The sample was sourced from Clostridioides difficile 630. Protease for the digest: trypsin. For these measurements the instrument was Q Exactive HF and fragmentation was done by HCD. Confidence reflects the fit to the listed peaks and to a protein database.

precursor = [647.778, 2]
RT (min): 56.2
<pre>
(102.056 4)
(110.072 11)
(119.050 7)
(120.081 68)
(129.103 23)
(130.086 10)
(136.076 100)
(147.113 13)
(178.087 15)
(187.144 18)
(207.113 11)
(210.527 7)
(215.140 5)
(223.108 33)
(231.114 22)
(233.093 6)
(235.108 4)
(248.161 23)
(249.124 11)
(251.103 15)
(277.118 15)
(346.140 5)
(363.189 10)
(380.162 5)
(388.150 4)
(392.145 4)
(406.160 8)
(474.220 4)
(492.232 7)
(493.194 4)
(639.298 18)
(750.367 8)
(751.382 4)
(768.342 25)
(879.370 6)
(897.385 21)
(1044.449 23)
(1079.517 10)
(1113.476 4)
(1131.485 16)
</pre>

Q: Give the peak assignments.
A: [(102.056, "imm E"), (120.081, "imm F"), (129.103, "y1-H2O"), (130.086, "y1-NH3"), (136.076, "imm Y"), (147.113, "y1"), (207.113, "int(SF-CO)"), (223.108, "a2"), (233.093, "b2-H2O"), (235.108, "int(SF)"), (248.161, "y2"), (249.124, "int(FE-CO)"), (251.103, "b2"), (277.118, "int(FE)"), (363.189, "y3"), (380.162, "b3-H2O"), (388.150, "int(FEE-H2O)"), (392.145, "int(FED)"), (406.160, "int(FEE)"), (474.220, "y4-H2O"), (492.232, "y4"), (493.194, "int(SFEE)"), (639.298, "y5"), (768.342, "y6"), (879.370, "y7-H2O"), (897.385, "y7"), (1044.449, "y8"), (1113.476, "y9-H2O"), (1131.485, "y9")]

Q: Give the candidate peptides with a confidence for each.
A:
1. YSFEEFEDTK - 99%

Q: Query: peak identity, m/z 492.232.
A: It is y4 at m/z 492.232: the last 4 residues (EDTK), charge 1+.

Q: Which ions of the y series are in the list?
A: y1, y2, y3, y4, y5, y6, y7, y8 and y9.

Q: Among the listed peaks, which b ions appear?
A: b2.

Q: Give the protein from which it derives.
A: Cell division GTPase (CD630_20950, Q188G4), residues 153 to 162.